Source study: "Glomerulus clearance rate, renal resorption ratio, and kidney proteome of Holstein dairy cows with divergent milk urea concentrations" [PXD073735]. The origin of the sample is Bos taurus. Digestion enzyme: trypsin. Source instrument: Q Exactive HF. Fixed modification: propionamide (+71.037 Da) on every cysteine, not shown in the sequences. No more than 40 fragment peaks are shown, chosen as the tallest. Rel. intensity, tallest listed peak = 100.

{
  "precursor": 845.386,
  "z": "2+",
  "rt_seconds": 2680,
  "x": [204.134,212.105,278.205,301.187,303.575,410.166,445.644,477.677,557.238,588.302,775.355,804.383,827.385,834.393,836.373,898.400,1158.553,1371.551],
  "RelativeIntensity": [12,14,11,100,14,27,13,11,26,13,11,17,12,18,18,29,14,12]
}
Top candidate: QTQCFLYM[+15.9949]ASEPGK
ID confidence: 0.90
Other contenders: none in contention
Molecular formula: C73H112N18O24S2
Calculated mass: 1688.7538 Da
Matched intensity: 57%
Residues whose order the peaks leave open: Q1-C4, F5-L6, Y7-M8, A9-E11, G13-K14
Ion assignments: [(204.134, "y2"), (301.187, "y3"), (588.302, "y6"), (898.400, "y8"), (1158.553, "y10"), (212.105, "b2-H2O"), (775.355, "b6-NH3"), (836.373, "precursor-H2O++")]